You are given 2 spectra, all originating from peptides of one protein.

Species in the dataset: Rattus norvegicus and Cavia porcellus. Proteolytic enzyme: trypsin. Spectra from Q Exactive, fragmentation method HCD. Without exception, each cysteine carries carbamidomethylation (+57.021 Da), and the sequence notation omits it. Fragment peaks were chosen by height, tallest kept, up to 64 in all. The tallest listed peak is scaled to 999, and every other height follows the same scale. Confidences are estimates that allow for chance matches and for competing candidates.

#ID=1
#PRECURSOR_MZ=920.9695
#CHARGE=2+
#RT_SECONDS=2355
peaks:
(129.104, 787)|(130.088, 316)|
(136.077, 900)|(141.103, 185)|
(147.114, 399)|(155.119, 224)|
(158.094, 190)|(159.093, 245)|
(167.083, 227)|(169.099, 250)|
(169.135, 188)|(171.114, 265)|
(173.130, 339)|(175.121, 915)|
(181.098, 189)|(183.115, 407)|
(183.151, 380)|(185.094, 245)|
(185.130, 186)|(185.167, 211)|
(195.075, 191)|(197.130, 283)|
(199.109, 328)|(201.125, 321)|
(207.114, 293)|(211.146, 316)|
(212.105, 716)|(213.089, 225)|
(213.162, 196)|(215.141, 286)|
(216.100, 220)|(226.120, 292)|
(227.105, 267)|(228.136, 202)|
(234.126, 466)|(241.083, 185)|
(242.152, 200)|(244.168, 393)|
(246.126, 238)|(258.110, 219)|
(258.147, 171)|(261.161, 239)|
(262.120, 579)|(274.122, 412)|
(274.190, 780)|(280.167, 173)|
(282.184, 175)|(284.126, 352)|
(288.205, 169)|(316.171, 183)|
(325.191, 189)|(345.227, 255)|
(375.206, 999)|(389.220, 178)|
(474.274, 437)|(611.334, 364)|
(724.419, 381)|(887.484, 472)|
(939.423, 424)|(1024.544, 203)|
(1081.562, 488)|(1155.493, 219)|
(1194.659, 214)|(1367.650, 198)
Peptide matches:
- NFLVIVTDGQSYDDVR | secure
Interpreted peaks:
- 375.206: b_3
- 175.121: y_1
- 136.077: Y immonium
- 274.190: y_2
- 262.120: b_2
- 234.126: a_2
- 474.274: b_4
- 939.423: y_8
- 1155.493: y_10
- 1367.650: y_12
- 158.094: y_1-NH3
- 389.220: y_3

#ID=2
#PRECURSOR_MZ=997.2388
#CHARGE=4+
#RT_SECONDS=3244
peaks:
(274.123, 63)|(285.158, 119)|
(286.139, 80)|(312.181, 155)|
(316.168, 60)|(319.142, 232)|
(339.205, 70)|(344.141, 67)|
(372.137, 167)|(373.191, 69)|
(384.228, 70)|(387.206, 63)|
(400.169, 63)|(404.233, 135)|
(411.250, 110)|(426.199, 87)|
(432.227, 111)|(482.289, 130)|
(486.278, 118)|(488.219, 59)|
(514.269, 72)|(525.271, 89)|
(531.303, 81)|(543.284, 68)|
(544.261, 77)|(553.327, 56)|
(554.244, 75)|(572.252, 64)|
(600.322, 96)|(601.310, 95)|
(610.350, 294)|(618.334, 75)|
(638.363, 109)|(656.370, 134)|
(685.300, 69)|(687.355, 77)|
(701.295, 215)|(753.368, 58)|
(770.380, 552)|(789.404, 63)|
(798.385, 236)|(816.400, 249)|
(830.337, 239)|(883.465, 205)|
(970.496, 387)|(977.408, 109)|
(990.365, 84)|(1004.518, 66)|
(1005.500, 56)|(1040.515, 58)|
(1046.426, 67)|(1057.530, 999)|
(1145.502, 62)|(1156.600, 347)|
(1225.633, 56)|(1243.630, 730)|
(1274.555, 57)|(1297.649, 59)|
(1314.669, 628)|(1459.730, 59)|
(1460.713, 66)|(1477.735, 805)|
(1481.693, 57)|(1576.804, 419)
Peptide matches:
- EKADVLCPGGCSLEEFSVFGNIVYASVSSICGAAVHR | secure
Interpreted peaks:
- 1057.530: y_10
- 1477.735: y_14
- 1243.630: y_12
- 1314.669: y_13
- 770.380: y_7
- 1576.804: y_15
- 970.496: y_9
- 1156.600: y_11
- 610.350: y_6
- 816.400: b_7
- 798.385: b_7-H2O
- 319.142: internal-FGN
- 883.465: y_8
- 372.137: internal-CPGG
- 312.181: y_2
- 656.370: b_6
- 482.289: y_4
- 285.158: internal-GNI
- 432.227: internal-FGNI
- 411.250: y_3
- 638.363: b_6-H2O
- 525.271: b_5-H2O
- 426.199: b_4-H2O
- 384.228: internal-GNIV
- 373.191: internal-VLC
- 543.284: b_5
- 1460.713: y_14-NH3
- 1004.518: y_19 2+
- 572.252: internal-PGGCSL
- 274.123: internal-LC
- 1459.730: y_14-H2O
- 488.219: internal-DVLC
- 1297.649: y_13-NH3
- 1274.555: b_12
- 1225.633: y_12-H2O
- 553.327: y_5

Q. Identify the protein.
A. Cochlin (Coch, A0ABK0LJ20, Rattus norvegicus).

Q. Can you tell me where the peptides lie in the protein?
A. EKADVLCPGGCSLEEFSVFGNIVYASVSSICGAAVHR (69-105), NFLVIVTDGQSYDDVR (493-508).

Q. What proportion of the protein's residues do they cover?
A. Together they cover 53 out of 575 residues (9%).